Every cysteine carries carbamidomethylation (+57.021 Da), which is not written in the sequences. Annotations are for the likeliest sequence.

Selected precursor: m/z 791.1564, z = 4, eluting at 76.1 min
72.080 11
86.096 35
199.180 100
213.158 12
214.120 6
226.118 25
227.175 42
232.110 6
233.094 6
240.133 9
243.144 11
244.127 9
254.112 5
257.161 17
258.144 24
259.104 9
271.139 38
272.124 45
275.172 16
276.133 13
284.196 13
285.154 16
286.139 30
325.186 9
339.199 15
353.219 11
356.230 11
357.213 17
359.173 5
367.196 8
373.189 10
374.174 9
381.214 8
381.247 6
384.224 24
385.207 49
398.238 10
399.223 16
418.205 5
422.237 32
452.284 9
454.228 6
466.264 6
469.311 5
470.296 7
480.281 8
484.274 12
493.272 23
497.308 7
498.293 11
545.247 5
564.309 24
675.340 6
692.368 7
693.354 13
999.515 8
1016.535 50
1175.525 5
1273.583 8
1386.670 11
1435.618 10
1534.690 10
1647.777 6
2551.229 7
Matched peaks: {"imm V": 72.080, "imm L/I": 86.096, "a2": 199.180, "int. VL": 213.158, "int. NV": 214.120, "int. PQ": 226.118, "b2": 227.175, "y2-H2O": 257.161, "y2-NH3": 258.144, "int. GNV": 271.139, "y2": 275.172, "int. FQ": 276.133, "b3": 284.196, "int. LGN": 285.154, "int. PQV": 325.186, "int. VCV": 359.173, "int. LVC": 373.189, "b4-NH3": 381.214, "int. LGNV": 384.224, "b4": 398.238, "int. QAAF": 418.205, "y3": 422.237, "a5": 469.311, "b5-NH3": 480.281, "y4": 493.272, "b5": 497.308, "y5": 564.309, "y6-NH3": 675.340, "y6": 692.368, "y9-NH3": 999.515, "y9": 1016.535, "y22": 2551.229}
Putative peptide: LLGNVLVCVLAHHFGHDFN[+0.9840]PQVQAAFQK at M+1
Probability: 0.30
Competing matches: LLGN[+0.9840]VLVCVLAHHFGHDFN[+0.9840]PQVQAAFQK (confidence 0.25); LLGN[+0.9840]VLVCVLAHHFGHDFNPQVQAAFQK at M+1 (confidence 0.20)
Precursor neutral mass: 3160.596 Da (M+1 peak)

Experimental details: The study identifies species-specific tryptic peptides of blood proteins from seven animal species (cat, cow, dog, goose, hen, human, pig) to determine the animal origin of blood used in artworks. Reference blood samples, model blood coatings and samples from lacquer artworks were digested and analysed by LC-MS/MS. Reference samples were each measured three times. Sample details: extract: tryptic peptide digest. Peptides were generated by digestion with trypsin. Instrument: timsTOF HT.